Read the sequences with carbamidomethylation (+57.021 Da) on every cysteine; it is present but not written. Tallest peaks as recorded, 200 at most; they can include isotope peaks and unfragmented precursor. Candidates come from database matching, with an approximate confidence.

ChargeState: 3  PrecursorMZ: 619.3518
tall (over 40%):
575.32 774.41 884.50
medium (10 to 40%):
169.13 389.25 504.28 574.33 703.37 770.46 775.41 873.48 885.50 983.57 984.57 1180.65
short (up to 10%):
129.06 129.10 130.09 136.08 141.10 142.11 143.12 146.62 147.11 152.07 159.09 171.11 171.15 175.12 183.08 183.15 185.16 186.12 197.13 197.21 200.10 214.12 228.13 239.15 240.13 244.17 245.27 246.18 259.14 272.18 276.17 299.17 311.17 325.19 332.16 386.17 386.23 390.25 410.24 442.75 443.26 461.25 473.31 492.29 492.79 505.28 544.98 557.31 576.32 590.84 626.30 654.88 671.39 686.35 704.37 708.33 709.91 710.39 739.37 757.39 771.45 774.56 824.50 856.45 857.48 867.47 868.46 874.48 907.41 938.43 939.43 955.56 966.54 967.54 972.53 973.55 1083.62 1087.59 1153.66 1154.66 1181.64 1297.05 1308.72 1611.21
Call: KGFQLPVNVVAQADLTR
Estimated probability: 0.99
Lower-ranked matches: none found
Mods: none | Chemical formula: C83H138N24O24 | Theoretical neutral mass: 1855.0316 Da | Mass error: +1.1 ppm | Share of listed intensity explained: 79% | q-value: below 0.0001 | Protein: Large ribosomal subunit protein uL4 C-terminal domain-containing protein (SMACR_02606, A0A8S9A057) | Protein positions: 271-287 | Species: Sordaria macrospora | Measured neutral mass: 1855.034 Da
Labelled peaks:
* 143.12 = internal VA-CO
* 169.13 = internal PV-CO
* 171.11 = internal VA
* 175.12 = y1
* 186.12 = b2
* 197.13 = internal PV
* 200.10 = internal AQ
* 214.12 = internal VN
* 259.14 = y2-NH3
* 276.17 = y2
* 299.17 = internal VAQ
* 311.17 = internal PVN
* 386.17 = internal AQAD
* 389.25 = y3
* 390.25 = y3 isotope
* 442.75 = b8++
* 461.25 = b4
* 492.29 = b9++
* 504.28 = y4
* 505.28 = y4 isotope
* 557.31 = b5-NH3
* 574.33 = b5
* 575.32 = y5
* 671.39 = b6
* 686.35 = y6-NH3
* 703.37 = y6
* 704.37 = y6 isotope
* 757.39 = y7-NH3
* 770.46 = b7
* 771.45 = b7 isotope
* 774.41 = y7
* 775.41 = y7 isotope
* 856.45 = y8-NH3
* 867.47 = b8-NH3
* 873.48 = y8
* 874.48 = y8 isotope
* 884.50 = b8
* 885.50 = b8 isotope
* 966.54 = b9-NH3
* 967.54 = b9-NH3 isotope
* 972.53 = y9
* 983.57 = b9
* 984.57 = b9 isotope
* 1153.66 = b11
* 1154.66 = b11 isotope

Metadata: The sample derives from Sordaria macrospora. Conditions of this sample: strain: R19027 (wild type); genotype: wild type; genome: PRJNA391581; material: mycelium; time: 7 days; medium: BMM liquid medium; method: trypsin digestion, pH 8. Proteolysis: trypsin.